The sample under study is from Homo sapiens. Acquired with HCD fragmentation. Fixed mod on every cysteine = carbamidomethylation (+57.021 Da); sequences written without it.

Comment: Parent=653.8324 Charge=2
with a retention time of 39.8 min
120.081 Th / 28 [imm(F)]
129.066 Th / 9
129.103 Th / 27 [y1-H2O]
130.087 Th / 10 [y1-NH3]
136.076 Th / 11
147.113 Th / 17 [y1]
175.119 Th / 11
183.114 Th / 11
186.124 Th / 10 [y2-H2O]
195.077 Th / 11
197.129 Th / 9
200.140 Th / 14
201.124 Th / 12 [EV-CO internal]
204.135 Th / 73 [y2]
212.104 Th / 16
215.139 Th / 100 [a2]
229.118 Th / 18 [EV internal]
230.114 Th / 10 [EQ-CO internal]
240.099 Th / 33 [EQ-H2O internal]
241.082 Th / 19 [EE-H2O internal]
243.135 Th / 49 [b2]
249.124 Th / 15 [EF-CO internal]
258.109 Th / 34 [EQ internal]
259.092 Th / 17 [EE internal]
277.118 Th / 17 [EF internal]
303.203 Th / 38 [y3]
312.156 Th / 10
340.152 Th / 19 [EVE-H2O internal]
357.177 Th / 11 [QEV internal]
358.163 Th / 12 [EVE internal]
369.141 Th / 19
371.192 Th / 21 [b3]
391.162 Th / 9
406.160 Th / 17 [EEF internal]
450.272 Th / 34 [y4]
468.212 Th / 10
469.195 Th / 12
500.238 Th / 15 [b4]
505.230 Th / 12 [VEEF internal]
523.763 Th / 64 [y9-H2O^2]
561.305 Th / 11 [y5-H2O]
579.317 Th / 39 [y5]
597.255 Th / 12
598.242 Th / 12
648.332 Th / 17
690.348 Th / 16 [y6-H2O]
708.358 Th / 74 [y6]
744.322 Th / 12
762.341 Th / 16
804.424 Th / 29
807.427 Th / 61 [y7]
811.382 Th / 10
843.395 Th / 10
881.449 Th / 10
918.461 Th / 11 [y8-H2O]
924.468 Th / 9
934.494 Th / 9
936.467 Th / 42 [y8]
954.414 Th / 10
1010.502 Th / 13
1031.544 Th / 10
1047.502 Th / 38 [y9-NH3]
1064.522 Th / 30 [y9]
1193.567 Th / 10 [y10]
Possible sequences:
- LEQEVEEFVGK, near certain, 99%
Monoisotopic mass: 1305.6452 Da
Bonds covered: 10 of 10
Protein: BAG family molecular chaperone regulator 4 (BAG4, O95429)
Position in protein: 393-403
Species: Homo sapiens